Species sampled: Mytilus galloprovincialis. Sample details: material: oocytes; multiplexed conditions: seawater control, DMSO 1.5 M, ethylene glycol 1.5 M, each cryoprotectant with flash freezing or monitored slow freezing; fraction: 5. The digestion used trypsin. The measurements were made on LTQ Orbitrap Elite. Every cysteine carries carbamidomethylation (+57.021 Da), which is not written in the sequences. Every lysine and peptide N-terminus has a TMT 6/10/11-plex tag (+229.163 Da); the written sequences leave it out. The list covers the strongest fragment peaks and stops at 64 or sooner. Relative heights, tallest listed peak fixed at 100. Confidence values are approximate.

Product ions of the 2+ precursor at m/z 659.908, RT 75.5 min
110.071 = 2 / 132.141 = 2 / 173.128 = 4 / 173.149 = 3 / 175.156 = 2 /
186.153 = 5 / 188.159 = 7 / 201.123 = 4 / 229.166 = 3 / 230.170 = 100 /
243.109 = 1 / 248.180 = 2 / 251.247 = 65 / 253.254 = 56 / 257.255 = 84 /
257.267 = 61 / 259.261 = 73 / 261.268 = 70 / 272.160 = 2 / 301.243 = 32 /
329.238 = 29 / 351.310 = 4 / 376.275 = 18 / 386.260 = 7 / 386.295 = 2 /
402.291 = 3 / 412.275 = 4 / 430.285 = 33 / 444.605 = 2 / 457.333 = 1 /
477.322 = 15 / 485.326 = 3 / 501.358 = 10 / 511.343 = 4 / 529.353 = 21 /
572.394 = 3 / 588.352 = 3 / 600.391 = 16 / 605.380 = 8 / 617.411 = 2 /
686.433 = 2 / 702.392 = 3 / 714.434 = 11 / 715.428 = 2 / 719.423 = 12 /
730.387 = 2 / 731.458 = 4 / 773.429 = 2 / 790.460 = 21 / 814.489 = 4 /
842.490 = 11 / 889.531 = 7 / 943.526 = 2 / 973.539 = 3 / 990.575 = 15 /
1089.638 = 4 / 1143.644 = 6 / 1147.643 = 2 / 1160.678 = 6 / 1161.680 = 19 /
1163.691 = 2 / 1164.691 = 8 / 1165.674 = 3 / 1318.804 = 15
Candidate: VTVANQTK (0.99)
Matched intensity: 43%
Bonds covered: 7 of 7
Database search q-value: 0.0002
Taxon: Mytilus galloprovincialis
Annotation: 230.17 = tag ion | 272.16 = TVA internal | 301.24 = a1 | 329.24 = b1 | 376.28 = y1 | 402.29 = a2 | 412.28 = b2-H2O | 430.29 = b2 | 477.32 = y2 | 501.36 = a3 | 511.34 = b3-H2O | 529.35 = b3 | 572.39 = a4 | 588.35 = y3-NH3 | 600.39 = b4 | 605.38 = y3 | 686.43 = a5 | 702.39 = y4-NH3 | 714.43 = b5 | 719.42 = y4 | 773.43 = y5-NH3 | 790.46 = y5 | 842.49 = b6 | 889.53 = y6 | 990.58 = y7 | 1318.80 = prec